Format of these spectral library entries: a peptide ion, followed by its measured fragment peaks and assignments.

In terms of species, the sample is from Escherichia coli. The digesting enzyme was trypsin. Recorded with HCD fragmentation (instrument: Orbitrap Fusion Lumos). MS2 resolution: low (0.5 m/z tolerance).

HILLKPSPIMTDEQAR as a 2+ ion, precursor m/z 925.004
110.29	18	?
112.21	17	?
129.26	33	?
136.19	39	?
152.13	22	?
175.25	13	y1
223.29	68	a2
224.34	6	?
227.29	9	?
228.25	11	y2-H2O
246.31	7	y2
251.27	73	b2
252.25	8	?
272.25	10	?
276.30	25	?
277.29	7	?
290.24	6	?
297.25	10	?
298.27	8	?
300.27	10	?
312.17	18	?
315.25	14	?
330.21	15	?
346.34	55	b3-H2O
347.31	7	?
364.38	43	b3
365.40	7	b3 isotope
369.30	6	?
374.28	7	y3
386.29	11	?
419.33	14	?
429.33	14	?
437.33	23	?
438.23	7	?
449.40	8	a4
477.39	19	b4
488.36	9	?
503.34	24	y4
550.40	12	?
551.38	8	?
605.51	7	b5
651.43	6	?
674.49	23	?
675.50	11	?
679.47	22	?
680.51	9	?
750.54	6	?
778.49	12	?
779.45	9	?
893.36	6	?
906.61	7	?
907.54	9	?
1060.60	10	y9
1217.72	15	?
1218.71	27	?
1219.74	17	?
1244.71	100	y11
1245.69	51	y11 isotope
1349.74	6	?
1372.76	14	y12
1373.77	10	y12 isotope
1420.78	6	?
1485.87	9	y13
1598.95	8	y14
Assignment confidence: 99%

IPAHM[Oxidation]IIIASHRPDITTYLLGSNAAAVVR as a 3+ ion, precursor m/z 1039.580
110.24	29	immonium H
112.12	17	?
129.22	36	?
136.09	50	immonium Y
152.06	43	?
159.21	20	?
169.19	16	?
175.08	45	y1
178.14	17	?
183.21	22	a2
186.12	17	?
209.14	24	?
211.20	22	b2
221.24	17	?
226.22	14	?
251.26	33	?
285.20	15	?
306.21	31	?
312.10	34	?
330.18	16	?
334.32	21	?
389.30	25	?
391.36	33	?
419.31	23	b4
447.30	17	?
451.31	18	?
453.28	19	b8++
502.29	22	?
566.33	24	b5
615.45	20	?
679.39	24	b6
700.41	17	y7
728.61	19	?
844.53	39	y9
845.53	15	y9 isotope
924.92	35	?
946.12	28	y26+++
957.64	22	y10
958.61	22	?
959.82	16	?
980.97	27	?
1002.30	28	y28+++
1018.77	52	?
1027.65	19	y19++
1070.97	31	y20++ or y11
1071.78	43	?
1106.83	57	y21++
1107.65	32	?
1163.49	100	y22++
1164.35	39	?
1219.98	100	y23++
1220.84	48	?
1276.55	92	y24++
1277.54	46	?
1309.53	17	?
1318.09	89	?
1318.76	39	?
1319.39	31	?
1350.14	19	y25++
1386.76	15	?
1422.47	28	b27++
1465.87	14	?
1548.94	16	y15
1549.90	15	y15 isotope
Assignment confidence: 90%

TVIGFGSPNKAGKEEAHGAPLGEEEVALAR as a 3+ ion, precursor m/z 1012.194
110.29	9	?
112.14	43	?
126.01	13	?
128.12	21	?
129.11	13	?
136.05	72	?
138.01	23	?
152.07	67	?
153.14	9	?
168.19	11	?
170.09	69	?
173.14	48	a2
175.18	24	y1
186.16	9	?
188.09	100	?
201.21	45	b2
204.13	14	?
218.11	23	?
226.20	10	?
248.14	9	?
288.20	15	?
306.05	10	?
312.10	26	?
330.20	20	?
405.19	16	?
421.25	17	?
516.28	16	?
529.32	10	y5
539.38	9	?
586.37	11	?
592.23	11	?
596.27	9	?
608.24	14	?
655.31	16	y19+++
714.44	10	?
725.32	9	?
752.39	10	?
770.39	11	?
787.55	12	y7
825.20	9	y16++
851.42	10	?
898.50	9	y8-H2O
908.33	9	?
939.04	9	?
945.76	10	?
948.49	26	?
973.55	17	y9
994.55	10	?
1003.59	9	?
1007.06	11	?
1017.84	9	y20++
1183.71	56	y11
1184.74	41	y11 isotope
1185.84	12	?
1187.38	21	y23++
1188.17	10	?
1254.85	11	y12
1255.78	9	y12 isotope
1259.47	16	y25++
1311.73	34	y13
1312.72	21	y13 isotope
1313.77	10	?
1361.67	9	y27++
1362.66	9	?
Assignment confidence: 99%

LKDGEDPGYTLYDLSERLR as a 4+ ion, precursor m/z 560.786
120.09	25	?
129.14	44	?
130.11	16	?
136.06	100	immonium Y
143.14	14	?
147.22	12	?
152.09	34	?
159.06	16	?
175.10	28	y1
185.21	12	?
186.20	14	?
187.17	28	?
197.14	10	?
199.25	13	?
215.30	11	?
217.16	11	?
233.09	12	?
234.11	14	?
242.22	10	b2
243.22	12	?
251.14	19	?
279.23	11	?
284.25	14	?
288.16	12	y2
330.14	14	?
356.20	12	?
387.25	41	y6++
387.91	24	?
389.20	11	?
432.25	32	?
444.55	18	y3
445.35	10	?
474.27	14	?
511.36	12	?
517.40	12	?
522.45	10	?
526.53	67	y8++
527.38	11	?
528.17	11	?
529.04	13	?
543.31	21	b5
545.33	17	?
547.28	16	?
552.18	14	?
583.09	49	y9++
602.43	32	?
603.44	12	?
625.09	10	?
631.55	12	?
633.57	80	y10++
634.50	18	?
650.35	10	?
658.43	28	b6
699.45	11	?
715.19	31	y11++
716.18	11	?
729.45	15	?
734.55	19	b13++ or y12-H2O++
743.63	39	y12++
765.50	14	?
783.24	20	?
792.28	19	y13++
812.35	13	b8
842.50	12	?
Assignment confidence: 99%